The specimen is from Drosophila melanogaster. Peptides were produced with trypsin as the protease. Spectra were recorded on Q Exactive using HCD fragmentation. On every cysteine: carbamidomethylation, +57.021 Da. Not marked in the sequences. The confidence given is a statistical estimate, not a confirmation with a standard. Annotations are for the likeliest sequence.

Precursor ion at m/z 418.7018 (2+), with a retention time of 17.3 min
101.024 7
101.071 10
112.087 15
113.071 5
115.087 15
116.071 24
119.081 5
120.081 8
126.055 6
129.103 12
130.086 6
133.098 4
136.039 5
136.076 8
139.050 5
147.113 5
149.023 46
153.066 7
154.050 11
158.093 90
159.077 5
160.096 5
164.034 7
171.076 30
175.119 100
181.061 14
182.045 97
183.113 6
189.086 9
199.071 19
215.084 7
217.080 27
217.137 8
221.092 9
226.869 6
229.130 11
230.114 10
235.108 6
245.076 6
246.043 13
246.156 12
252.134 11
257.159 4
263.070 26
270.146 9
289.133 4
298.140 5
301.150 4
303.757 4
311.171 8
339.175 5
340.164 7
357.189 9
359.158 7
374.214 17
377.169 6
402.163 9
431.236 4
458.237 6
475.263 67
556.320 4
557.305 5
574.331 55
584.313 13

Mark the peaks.
Q immonium (101.071), R-NH3 immonium (112.087), y1-NH3 (158.093), y1 (175.119), b2-CH4SO (199.071), y2-NH3 (229.130), TQ internal (230.114), y2 (246.156), b2 (263.070), b3-CH4SO (298.140), TQA internal (301.150), y3-NH3 (357.189), y3 (374.214), y4-NH3 (458.237), y4 (475.263), y5-H2O (556.320), y5-NH3 (557.305), y5 (574.331)

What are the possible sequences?
DM[Oxidation]VTQAR
Assignment confidence: 99%

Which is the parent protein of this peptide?
BcDNA.GH08312 (Sap-r, Q9Y125), residues 77 to 83.

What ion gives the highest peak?
Peak at m/z 175.119, assigned y1: the last residue (R), charge 1+.